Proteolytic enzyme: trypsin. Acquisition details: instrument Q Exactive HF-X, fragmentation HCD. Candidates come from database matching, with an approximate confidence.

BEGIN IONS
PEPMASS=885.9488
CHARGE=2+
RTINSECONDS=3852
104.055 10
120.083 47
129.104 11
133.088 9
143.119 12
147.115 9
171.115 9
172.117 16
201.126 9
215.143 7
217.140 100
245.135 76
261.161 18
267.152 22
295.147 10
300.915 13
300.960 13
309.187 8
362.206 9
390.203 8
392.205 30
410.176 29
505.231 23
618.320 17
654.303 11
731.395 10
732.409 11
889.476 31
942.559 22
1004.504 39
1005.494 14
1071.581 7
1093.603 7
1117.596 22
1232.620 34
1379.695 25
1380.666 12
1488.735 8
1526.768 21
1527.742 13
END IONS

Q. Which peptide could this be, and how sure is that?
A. MIFFDIDGTLLDENK [near certain]

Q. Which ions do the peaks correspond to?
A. 217.140 -> a2 | 245.135 -> b2 | 120.083 -> imm F | 1004.504 -> y9 | 1232.620 -> y11 | 889.476 -> y8 | 392.205 -> b3 | 410.176 -> FFD internal | 1379.695 -> y12 | 505.231 -> y4 | 1117.596 -> y10 | 267.152 -> FF-CO internal | 1526.768 -> y13 | 261.161 -> y2 | 618.320 -> y5 | 129.104 -> y1-H2O | 654.303 -> b5 | 295.147 -> FF internal | 104.055 -> imm M | 731.395 -> y6 | 147.115 -> y1 | 390.203 -> y3 | 215.143 -> TL internal

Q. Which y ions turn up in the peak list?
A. y1, y2, y3, y4, y5, y6, y8, y9, y10, y11, y12 and y13.

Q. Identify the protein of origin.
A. Cof-type HAD-IIB family hydrolase (CKN69_11285, A0A2R8A0X2, Carnobacterium divergens), residues 5 to 19.